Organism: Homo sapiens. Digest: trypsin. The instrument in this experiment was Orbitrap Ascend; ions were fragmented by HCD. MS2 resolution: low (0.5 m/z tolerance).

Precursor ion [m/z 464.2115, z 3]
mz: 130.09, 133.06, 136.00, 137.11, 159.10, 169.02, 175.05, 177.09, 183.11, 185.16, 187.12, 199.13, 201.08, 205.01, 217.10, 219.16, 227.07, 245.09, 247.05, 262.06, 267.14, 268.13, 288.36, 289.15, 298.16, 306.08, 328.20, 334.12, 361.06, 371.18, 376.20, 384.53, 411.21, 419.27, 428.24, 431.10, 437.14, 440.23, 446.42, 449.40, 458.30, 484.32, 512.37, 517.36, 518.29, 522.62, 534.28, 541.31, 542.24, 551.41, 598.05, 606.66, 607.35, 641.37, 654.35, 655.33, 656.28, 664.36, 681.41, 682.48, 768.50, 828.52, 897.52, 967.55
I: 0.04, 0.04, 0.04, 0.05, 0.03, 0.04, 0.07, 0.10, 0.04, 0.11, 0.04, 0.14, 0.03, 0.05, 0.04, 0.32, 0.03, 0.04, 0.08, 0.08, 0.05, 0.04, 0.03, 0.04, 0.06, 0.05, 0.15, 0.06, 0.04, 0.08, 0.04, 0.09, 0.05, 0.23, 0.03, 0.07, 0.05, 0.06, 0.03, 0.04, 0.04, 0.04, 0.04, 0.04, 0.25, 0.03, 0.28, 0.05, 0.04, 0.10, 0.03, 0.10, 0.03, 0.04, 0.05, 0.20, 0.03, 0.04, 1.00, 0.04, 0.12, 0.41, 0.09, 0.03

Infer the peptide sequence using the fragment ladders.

The 3+ precursor ion, m/z 464.2115, has neutral mass 1389.613 Da.

Beginning at water plus a proton (19.018), read the y ions from the C-terminus:
y(n) 185.16: +166.14 = a gap that this step does not resolve
y(n) 371.18: +186.02 = W
y(n) 518.29: +147.11 = F
y(n) 655.33: +137.04 = H
y(n) 768.50: +113.17 = L/I
y(n) 897.52: +129.02 = E
Remainder from the last y ion to MH+: 493.10 = a gap that this step does not resolve

These singly charged ions give only part of the sequence: <493.10>ELHFW<166.14>. Mass does not tell L from I, so L stands for either.

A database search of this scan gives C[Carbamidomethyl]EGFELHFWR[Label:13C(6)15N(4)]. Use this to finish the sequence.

493.10: C[Carbamidomethyl]EGF, 493.163 by calculation
166.14: R[Label:13C(6)15N(4)], 166.109 by calculation
The whole peptide comes to 1389.616 Da, against 1389.613 measured.

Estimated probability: 99%
Peak assignments:
mz,ion
518.29,y_3
655.33,y_4
328.20,y_4++
768.50,y_5
185.16,y_1
551.41,y_8++
384.53,y_5++
897.52,y_6
371.18,y_2
262.06,a_2
133.06,a_1
449.40,y_6++
656.28,y_4 13C
159.10,immonium W